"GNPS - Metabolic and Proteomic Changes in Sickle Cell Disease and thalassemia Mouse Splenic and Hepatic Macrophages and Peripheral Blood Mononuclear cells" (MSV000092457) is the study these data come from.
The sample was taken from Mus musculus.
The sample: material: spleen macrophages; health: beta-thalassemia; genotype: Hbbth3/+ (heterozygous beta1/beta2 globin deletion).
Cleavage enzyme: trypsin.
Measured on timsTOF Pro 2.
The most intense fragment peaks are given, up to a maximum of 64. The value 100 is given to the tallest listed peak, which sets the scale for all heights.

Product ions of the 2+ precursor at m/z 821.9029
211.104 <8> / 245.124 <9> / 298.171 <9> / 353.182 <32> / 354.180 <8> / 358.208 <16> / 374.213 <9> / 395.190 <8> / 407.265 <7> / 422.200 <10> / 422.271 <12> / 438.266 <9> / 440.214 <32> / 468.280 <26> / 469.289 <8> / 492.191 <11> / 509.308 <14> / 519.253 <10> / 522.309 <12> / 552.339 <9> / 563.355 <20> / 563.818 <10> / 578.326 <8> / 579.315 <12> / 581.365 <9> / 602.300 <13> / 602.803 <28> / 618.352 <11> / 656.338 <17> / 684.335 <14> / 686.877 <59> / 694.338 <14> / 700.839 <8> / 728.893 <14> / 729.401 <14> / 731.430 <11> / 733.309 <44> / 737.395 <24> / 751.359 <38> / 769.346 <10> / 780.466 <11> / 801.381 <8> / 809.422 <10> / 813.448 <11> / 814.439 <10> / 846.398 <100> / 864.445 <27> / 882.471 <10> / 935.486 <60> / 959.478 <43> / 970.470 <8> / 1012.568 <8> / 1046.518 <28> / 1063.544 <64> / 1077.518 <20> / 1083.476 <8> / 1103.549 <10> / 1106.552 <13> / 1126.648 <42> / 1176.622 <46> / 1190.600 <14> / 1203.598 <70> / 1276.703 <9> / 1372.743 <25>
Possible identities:
- [-17.0265]-QLQSPFILDEDQAR 99%
Mods: cyclisation to pyroglutamate on the N-terminus | Formula: C72H111N19O25 | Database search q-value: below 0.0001 | Source protein: UDP-N-acetylhexosamine pyrophosphorylase-like protein 1 (Uap1l1, Q3TW96) | Protein positions: 487-500 | Residues the ladder does not order: Q1-Q3, D9-D11, Q12-R14
Fragment annotation:
* 353.182 = b3+
* 374.213 = y3+
* 422.200 = b4-H2O+
* 440.214 = b4+
* 519.253 = b5-H2O+
* 602.300 = y10++
* 656.338 = a6+
* 684.335 = b6+
* 700.839 = y12-H2O++
* 733.309 = y6+
* 846.398 = y7+
* 959.478 = y8+
* 1106.552 = y9+
* 1203.598 = y10+
Likely interfering peptide: LGTPVLQALGDGDFIK (2+), giving y3+ 407.265, b5+ 468.280, y5+ 579.315, b6+ 581.365, y6+ 694.338, y7+ 751.359, b8+ 780.466, y8+ 864.445, y9+ 935.486, y10+ 1063.544, y11+ 1176.622, y13+ 1372.743